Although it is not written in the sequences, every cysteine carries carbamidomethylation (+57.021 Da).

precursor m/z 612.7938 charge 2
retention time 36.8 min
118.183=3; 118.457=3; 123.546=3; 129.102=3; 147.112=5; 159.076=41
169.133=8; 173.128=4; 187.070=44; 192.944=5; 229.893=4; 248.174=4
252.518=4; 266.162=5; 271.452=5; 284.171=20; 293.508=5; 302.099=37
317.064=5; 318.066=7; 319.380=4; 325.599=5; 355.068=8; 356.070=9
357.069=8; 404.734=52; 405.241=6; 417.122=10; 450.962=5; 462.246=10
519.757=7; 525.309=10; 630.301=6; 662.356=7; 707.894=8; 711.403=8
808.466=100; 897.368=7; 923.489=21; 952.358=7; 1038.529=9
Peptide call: DADDPVSQLHK - 99%
Modified residues: none | Theoretical neutral mass: 1223.5782 Da | Precursor error: -4.2 ppm | Bond coverage: 7 of 10 | Source protein: Recombining binding protein suppressor of hairless (RBPJ, Q06330) | Position in protein: 275-285
Peak assignments:
- y7, 808.466
- y7(2+), 404.734
- b2, 187.070
- a2, 159.076
- b3, 302.099
- y8, 923.489
- y2, 284.171
- y4, 525.309
- b4, 417.122
- y8(2+), 462.246
- y9, 1038.529
- y6, 711.403
- PVSQLH internal, 662.356
- y9(2+), 519.757
- y2-H2O, 266.162
- y1, 147.112
- y1-H2O, 129.102

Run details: The origin of the sample is Homo sapiens. MS2 fragmentation method: HCD.